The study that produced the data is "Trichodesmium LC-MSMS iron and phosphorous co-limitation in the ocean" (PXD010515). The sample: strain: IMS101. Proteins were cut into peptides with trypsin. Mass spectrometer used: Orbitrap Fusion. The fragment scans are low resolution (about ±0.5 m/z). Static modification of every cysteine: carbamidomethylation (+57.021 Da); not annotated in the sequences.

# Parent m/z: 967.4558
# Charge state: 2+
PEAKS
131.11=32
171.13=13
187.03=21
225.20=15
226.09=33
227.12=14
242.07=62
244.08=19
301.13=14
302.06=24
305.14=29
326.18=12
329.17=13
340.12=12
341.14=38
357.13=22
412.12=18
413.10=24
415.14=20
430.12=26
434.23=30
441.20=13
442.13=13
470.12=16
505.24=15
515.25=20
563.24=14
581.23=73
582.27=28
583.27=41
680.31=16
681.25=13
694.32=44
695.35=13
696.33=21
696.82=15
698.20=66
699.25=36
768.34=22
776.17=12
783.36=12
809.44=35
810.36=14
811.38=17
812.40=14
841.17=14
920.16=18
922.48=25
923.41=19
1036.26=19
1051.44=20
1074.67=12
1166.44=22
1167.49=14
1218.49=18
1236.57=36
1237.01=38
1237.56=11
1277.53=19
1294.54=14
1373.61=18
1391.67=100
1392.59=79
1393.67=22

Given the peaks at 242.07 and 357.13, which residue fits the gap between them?
The two peaks differ by 115.06; this matches aspartate (D), residue mass 115.03.

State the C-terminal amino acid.
K, that is, lysine.

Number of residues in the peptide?
Residues: 17.

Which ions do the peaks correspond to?
y3 +GTK 305.14, y4 +E 434.23, y5 +F 581.23, y6 +I 694.32, y7 +D 809.44, y8 +L 922.48, y9 +E 1051.44, y10 +D 1166.44, y11 +Q 1294.54, y12 +P 1391.67, y12²⁺ 696.33, b2 +LQ 242.07, b3 +D 357.13, b7 768.34, y5-H2O 563.24, y11-NH3 1277.53, y12-H2O 1373.61, b2-NH3 225.20, b3-NH3 340.12, a3 329.17, a5 515.25, y5 13C 582.27, y6 13C 695.35, y7 13C 810.36, y8 13C 923.41, y10 13C 1167.49, y12 13C 1392.59

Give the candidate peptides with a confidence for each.
1. LQDGEPQDELDIFEGTK - almost certain, 99%